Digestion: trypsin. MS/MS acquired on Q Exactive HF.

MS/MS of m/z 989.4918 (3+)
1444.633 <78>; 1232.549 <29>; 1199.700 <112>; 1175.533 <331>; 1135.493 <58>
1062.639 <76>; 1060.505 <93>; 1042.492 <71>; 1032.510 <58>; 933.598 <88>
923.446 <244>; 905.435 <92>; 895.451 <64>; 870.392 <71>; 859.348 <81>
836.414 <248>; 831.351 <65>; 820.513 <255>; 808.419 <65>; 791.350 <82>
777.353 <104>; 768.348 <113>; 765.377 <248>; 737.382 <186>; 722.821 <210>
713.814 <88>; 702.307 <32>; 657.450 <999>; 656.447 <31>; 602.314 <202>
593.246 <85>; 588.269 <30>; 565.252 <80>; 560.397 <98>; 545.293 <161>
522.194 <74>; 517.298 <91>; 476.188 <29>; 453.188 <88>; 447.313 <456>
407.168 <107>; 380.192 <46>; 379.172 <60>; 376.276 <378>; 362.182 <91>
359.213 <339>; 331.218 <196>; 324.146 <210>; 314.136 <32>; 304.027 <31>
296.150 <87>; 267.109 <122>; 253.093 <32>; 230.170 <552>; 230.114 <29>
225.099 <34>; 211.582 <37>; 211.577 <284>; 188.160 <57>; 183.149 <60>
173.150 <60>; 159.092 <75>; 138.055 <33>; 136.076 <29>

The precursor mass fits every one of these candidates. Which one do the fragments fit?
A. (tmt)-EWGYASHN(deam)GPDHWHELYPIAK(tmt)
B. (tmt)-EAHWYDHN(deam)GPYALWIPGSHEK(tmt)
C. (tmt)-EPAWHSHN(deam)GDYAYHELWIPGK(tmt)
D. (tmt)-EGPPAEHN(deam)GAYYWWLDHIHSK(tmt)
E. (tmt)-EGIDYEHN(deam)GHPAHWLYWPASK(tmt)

A fits best.

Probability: 0.99
Annotation: y4 657.450, tag ion 230.170, y2 447.313, y1 376.276, b1 359.213, b8 1175.533, y5 820.513, b4 765.377, b5 836.414, b6 923.446, int HW 324.146, b11^2 722.821, b3 602.314, a1 331.218, a4 737.382, b2 545.293, int HE 267.109, y8 1199.700, int HN(deam)GP 407.168, y3 560.397, b7 1060.505, b6-18 905.435, a2 517.298, int HEL-18 362.182, b11-18^2 713.814, int WHE 453.188, y6 933.598, int HW-28 296.150, b12^2 791.350, b11 1444.633, y7 1062.639, immonium W 159.092, b7-18 1042.492, a5 808.419, a6 895.451, a7 1032.510, int HEL 380.192, int SH 225.099, int HN(deam) 253.093, b8^2 588.269, immonium Y 136.076, b9 1232.549